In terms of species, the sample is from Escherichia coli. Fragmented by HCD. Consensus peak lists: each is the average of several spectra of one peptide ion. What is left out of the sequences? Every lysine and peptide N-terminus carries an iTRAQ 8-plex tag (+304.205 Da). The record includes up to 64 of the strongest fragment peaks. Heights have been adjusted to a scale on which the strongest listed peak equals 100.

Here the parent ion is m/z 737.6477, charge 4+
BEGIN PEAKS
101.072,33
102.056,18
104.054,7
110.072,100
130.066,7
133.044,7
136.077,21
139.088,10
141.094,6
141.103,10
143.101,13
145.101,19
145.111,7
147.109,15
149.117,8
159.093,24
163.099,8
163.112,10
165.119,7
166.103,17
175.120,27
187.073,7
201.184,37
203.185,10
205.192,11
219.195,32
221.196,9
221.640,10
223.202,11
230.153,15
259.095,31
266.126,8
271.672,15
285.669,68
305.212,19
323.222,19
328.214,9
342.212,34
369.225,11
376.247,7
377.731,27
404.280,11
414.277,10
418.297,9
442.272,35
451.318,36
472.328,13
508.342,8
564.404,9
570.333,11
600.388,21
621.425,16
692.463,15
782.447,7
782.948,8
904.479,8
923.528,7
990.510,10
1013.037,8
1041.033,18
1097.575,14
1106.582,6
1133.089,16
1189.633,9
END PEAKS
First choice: HQLALTGDEDRLELEWHQALLR
Certainty: confident, 99%
Runners-up: none
Protein's organism: Escherichia coli
Stretches of unproven order: G7-D8, E9-D10, R11-E15, A19-L21
Annotation: immonium Q 101.072, immonium E 102.056, immonium H 110.072, immonium W 159.093, y1 175.120, b1++ 221.640, int. HQ 266.126, b2++ 285.669, tag ion 305.212, b3++ 342.212, y6++ 369.225, b4++ 377.731, a1 414.277, b1 442.272, y4 472.328, b2 570.333, y5 600.388, y12++ 782.447, y12++ 13C 782.948, y14++ 904.479, y7 923.528, y16++ 990.510, b15++ 1013.037, y17++ 1041.033, y18++ 1097.575, y19++ 1133.089, y20++ 1189.633